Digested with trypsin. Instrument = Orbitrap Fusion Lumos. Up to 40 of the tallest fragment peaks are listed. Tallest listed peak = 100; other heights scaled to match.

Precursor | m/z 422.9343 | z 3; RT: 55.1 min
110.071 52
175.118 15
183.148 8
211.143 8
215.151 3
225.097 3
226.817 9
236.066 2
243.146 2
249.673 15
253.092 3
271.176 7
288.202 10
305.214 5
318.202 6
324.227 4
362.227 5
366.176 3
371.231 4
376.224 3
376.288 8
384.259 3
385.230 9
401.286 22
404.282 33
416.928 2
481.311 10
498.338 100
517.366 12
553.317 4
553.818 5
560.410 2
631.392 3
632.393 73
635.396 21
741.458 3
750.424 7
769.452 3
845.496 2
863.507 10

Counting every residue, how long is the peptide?
The peptide is 8 residues long.

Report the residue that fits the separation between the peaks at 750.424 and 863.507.
The difference is 113.083, which corresponds to leucine or isoleucine (L/I), residue mass 113.084.

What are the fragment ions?
y1 +R = 175.118; y2 +L = 288.202; y3 +L = 401.286; y4 +P = 498.338; y4++ = 249.673; y5 +H = 635.396; y5++ = 318.202; y6 +D = 750.424; y7 +I = 863.507; b1 +[+304.2071]-V = 404.282; b2 +I = 517.366; b3 +D = 632.393; b4 +H = 769.452; b4++ = 385.230; y2-NH3 = 271.176; y3-NH3 = 384.259; y4-NH3 = 481.311; y7-H2O = 845.496; b4-H2O++ = 376.224; a1 = 376.288; a4 = 741.458; precursor-H2O+++ = 416.928; internal-PL-CO = 183.148; internal-PL = 211.143; internal-DH-CO = 225.097; internal-DH = 253.092; internal-PLL = 324.227; internal-IDH = 366.176; H immonium = 110.071; tag ion = 305.214

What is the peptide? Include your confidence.
[+304.2071]-VIDHPLLR (prob. 99%)

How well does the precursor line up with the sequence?
With a calculated m/z of 422.9333, the error comes to +2.4 ppm.

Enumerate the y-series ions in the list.
y1, y2, y3, y4, y5, y6 and y7.